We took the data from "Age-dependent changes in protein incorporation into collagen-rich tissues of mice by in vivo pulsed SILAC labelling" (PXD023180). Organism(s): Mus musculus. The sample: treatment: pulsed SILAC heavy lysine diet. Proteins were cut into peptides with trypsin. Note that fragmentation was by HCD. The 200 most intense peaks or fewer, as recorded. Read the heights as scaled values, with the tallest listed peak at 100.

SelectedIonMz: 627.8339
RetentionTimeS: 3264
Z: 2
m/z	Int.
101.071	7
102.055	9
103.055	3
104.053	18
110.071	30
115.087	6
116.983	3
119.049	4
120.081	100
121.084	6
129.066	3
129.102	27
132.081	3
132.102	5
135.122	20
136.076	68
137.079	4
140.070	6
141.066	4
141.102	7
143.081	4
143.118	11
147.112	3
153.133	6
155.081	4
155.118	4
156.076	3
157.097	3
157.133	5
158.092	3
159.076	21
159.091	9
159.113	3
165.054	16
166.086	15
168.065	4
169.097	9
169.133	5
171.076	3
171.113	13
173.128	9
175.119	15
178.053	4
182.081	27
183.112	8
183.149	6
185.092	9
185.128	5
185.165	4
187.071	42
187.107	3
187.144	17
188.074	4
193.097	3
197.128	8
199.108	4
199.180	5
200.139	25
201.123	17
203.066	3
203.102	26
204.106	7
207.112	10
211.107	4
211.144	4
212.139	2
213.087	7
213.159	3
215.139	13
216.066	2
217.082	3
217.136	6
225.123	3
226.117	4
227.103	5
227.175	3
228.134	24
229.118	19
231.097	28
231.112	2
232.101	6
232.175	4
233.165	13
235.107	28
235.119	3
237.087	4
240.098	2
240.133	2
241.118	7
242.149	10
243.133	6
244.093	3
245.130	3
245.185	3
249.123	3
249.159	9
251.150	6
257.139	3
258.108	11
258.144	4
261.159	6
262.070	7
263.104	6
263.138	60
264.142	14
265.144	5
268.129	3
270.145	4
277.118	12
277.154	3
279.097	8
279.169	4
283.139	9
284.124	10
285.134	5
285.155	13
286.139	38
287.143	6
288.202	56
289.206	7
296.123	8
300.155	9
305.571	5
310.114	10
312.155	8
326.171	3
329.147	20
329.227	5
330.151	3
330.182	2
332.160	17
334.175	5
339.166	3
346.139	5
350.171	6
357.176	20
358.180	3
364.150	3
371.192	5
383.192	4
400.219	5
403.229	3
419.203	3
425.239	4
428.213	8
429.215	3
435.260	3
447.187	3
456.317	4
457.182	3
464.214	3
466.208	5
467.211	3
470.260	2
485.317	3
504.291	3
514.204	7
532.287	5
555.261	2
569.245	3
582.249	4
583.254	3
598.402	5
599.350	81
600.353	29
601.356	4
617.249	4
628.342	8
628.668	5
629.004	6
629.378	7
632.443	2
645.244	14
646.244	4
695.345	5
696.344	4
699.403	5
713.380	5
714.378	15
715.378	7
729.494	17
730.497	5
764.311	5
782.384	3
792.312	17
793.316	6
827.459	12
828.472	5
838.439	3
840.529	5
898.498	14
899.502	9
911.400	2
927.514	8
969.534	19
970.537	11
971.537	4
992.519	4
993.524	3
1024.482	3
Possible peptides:
  DAVAALDPVDLR (0.90)
PTMs: none | Formula: C54H91N15O19 | Calculated monoisotopic mass: 1253.6616 Da | Precursor mass error: -6.6 ppm | Bond coverage: 9 of 11 | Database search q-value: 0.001 | Taxon: Mus musculus | Observed mass: 1253.653 Da | Order not fixed by the main ion series: D1-A2, P8-V9
Explained peaks:
158.092 y1-NH3
159.076 a2
175.119 y1
187.071 b2
188.074 b2 isotope
242.149 int(AVA)
258.144 a3
268.129 b3-H2O
286.139 b3
287.143 b3 isotope
288.202 y2
289.206 y2 isotope
300.155 int(ALD)
312.155 int(DPV)
326.171 int(LDP)
339.166 b4-H2O
357.176 b4
358.180 b4 isotope
371.192 int(AALD)
400.219 a5
403.229 y3
425.239 int(LDPV)
428.213 b5
429.215 b5 isotope
599.350 y5
600.353 y5 isotope
601.356 y5 2nd isotope
714.378 y6
715.378 y6 isotope
827.459 y7
898.498 y8
899.502 y8 isotope
969.534 y9
970.537 y9 isotope
971.537 y9 2nd isotope